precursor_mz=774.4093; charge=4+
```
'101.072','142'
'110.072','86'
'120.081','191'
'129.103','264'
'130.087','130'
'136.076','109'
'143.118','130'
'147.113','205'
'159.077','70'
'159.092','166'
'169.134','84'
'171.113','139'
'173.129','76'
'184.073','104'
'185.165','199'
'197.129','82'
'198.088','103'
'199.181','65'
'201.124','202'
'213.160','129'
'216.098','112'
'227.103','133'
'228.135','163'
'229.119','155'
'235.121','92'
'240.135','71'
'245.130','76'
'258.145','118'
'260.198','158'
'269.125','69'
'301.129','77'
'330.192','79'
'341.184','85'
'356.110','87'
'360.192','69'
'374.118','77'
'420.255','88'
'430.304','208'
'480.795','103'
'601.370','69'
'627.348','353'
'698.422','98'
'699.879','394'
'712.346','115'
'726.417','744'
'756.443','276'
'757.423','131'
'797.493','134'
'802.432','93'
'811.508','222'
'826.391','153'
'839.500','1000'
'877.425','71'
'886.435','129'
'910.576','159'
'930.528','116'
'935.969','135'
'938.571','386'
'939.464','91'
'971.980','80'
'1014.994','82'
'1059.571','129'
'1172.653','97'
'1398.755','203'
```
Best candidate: LRDIEVLVQSAVEEDPELEKQEDGLIK
Certainty: secure, 99%
Chemical formula: C134H224N34O49 | Intensity explained: 73% | Cleavages seen: 14 of 26 | Species: Neurospora crassa | Order not fixed by the main ion series: L1-E5, Q9-A11, E13-D15, P16-E17, Q21-D23, G24-L25
Fragment matches: {"101.072": "immonium Q", "129.103": "y1-H2O", "130.087": "y1-NH3", "143.118": "internal AV-CO", "147.113": "y1", "159.077": "internal SA", "171.113": "internal AV", "185.165": "internal VL-CO", "198.088": "internal QS-H2O", "201.124": "internal DI-CO", "213.160": "internal VL", "216.098": "internal QS", "227.103": "internal PE", "228.135": "internal VQ", "229.119": "internal DI", "240.135": "internal EK-H2O", "258.145": "internal EK", "260.198": "y2", "356.110": "internal EED-H2O", "374.118": "internal EED", "420.255": "b7^2", "430.304": "y4", "627.348": "b5", "698.422": "a6", "699.879": "y12^2", "726.417": "b6", "802.432": "y7", "811.508": "a7", "839.500": "b7", "877.425": "y15-H2O^2", "886.435": "y15^2", "910.576": "a8", "930.528": "y8", "935.969": "y16^2", "938.571": "b8", "1059.571": "y9", "1172.653": "y10", "1398.755": "y12"}

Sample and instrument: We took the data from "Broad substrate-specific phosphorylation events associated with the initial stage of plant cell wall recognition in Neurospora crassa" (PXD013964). Species sampled: Neurospora crassa. The sample: strain: FGSC 2489; genotype: wild type; medium: Vogel's salts, pre-grown on 2% sucrose; treatment: cellobiose; dose: 0.5%; time: 2 minute. Digested with trypsin. Measured on Q Exactive.